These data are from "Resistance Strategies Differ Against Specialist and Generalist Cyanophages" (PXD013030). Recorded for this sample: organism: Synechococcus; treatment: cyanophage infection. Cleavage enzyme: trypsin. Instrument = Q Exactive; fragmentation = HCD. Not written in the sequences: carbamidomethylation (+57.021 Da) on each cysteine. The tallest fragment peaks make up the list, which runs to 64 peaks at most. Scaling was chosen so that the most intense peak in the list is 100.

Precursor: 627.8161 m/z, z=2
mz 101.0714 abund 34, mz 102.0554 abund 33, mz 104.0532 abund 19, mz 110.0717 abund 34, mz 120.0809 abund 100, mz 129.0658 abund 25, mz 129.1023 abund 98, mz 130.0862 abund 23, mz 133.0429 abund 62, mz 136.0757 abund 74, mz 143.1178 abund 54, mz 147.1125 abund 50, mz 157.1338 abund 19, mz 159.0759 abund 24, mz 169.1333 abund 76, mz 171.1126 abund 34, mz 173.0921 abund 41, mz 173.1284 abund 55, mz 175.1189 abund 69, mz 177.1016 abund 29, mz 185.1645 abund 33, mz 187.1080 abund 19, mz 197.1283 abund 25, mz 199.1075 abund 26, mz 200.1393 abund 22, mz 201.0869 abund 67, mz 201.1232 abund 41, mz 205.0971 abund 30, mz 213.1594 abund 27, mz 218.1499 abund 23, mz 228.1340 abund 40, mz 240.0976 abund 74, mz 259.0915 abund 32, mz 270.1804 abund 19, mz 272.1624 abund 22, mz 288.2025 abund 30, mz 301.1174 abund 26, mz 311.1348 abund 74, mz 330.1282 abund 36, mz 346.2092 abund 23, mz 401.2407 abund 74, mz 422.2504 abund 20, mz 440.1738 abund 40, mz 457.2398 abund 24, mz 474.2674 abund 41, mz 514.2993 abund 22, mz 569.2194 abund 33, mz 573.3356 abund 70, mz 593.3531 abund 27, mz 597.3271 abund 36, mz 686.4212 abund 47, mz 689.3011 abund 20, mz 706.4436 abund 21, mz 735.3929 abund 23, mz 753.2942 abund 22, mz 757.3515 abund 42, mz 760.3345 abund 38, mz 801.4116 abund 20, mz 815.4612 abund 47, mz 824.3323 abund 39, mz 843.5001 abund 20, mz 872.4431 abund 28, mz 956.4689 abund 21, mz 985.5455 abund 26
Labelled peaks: 147.1125 is y1, 218.1499 is y2, 346.2092 is y3, 474.2674 is y4, 573.3356 is y5, 686.4212 is y6, 815.4612 is y7, 240.0976 is b2, 311.1348 is b3, 440.1738 is b4, 569.2194 is b5, 129.1023 is y1-18, 130.0862 is y1-17, 200.1393 is y2-18, 201.1232 is y2-17, 457.2398 is y4-17, 330.1282 is internal AEE, 101.0714 is imm Q, 102.0554 is imm E
Matches:
1) [Gln->pyro-Glu]-QQAEEIVQQAK	good
Share of listed intensity explained: 34%; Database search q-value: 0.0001